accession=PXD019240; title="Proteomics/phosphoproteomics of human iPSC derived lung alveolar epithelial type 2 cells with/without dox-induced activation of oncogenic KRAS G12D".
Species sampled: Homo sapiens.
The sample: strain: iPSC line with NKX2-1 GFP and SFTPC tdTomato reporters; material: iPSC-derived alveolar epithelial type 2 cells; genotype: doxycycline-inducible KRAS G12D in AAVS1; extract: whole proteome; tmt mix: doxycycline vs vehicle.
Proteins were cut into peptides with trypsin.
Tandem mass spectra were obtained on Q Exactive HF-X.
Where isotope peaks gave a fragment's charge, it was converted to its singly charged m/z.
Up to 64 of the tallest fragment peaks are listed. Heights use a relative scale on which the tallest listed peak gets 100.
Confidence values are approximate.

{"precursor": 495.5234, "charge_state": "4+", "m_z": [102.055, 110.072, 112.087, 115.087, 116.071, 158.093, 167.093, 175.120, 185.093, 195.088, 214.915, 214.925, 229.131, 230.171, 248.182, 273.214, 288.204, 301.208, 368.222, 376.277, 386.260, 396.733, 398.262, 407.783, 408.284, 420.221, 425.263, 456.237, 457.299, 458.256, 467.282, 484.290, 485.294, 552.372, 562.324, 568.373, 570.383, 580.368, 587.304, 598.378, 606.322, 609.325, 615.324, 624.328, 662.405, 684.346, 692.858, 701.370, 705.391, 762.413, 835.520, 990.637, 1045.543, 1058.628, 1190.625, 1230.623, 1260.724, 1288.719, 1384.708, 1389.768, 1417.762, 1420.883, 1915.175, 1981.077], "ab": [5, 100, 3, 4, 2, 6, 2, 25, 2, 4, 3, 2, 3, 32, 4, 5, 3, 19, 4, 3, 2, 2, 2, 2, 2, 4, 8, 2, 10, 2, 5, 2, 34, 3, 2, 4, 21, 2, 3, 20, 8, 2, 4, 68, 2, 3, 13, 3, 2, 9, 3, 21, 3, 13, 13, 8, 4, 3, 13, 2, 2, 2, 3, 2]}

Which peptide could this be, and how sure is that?
- [TMT6plex]-GGIK[TMT6plex]EDTEEHHLR: 99%

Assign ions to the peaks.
{"imm(H)": 110.072, "tag ion": 230.171, "y1": 175.120, "b6": 1058.628, "b3": 457.299, "y3": 425.263, "y1-NH3": 158.093, "imm(E)": 102.055, "a8": 1260.724, "b8": 1288.719, "y2": 288.204, "imm(R-NH3)": 112.087, "a9": 1389.768, "y4": 562.324, "b9": 1417.762, "b4++": 407.783}